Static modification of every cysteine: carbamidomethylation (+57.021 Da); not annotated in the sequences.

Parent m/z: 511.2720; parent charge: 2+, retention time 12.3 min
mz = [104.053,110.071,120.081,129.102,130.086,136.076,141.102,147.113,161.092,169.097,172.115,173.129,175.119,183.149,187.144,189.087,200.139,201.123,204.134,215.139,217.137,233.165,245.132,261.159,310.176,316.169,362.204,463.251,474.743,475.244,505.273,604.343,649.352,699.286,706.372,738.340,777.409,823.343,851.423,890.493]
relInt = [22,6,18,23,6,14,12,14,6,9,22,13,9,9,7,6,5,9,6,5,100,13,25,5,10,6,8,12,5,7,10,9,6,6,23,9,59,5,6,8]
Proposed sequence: MLAGSVTGGTK [0.99]
Modified residues: none | Molecular formula: C42H76N12O15S | Calculated mass: 1020.5274 Da | Mass error: +2.0 ppm | Cleavages seen: 7 of 10 | Precursor neutral mass: 1020.529 Da | Order taken from the database: S5-V6, G8-T10
Labelled peaks: imm. M (104.05); y1-18 (129.10); y1-17 (130.09); y1 (147.11); int(VT-28) (173.13); int(VT) (201.12); a2 (217.14); b2 (245.13); b3 (316.17); y4 (362.20); y5 (463.25); y7 (649.35); y8 (706.37); y9 (777.41); y10 (890.49)

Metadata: Sampled organism(s): Arabidopsis thaliana. Sample details: material: anthers; time: flower stage 12-15; genotype: QQS overexpression (35S:QQS-Flag); extract: anti-FLAG immunoprecipitation. Enzymatic digestion was performed using trypsin. Recorded with HCD fragmentation (instrument: LTQ).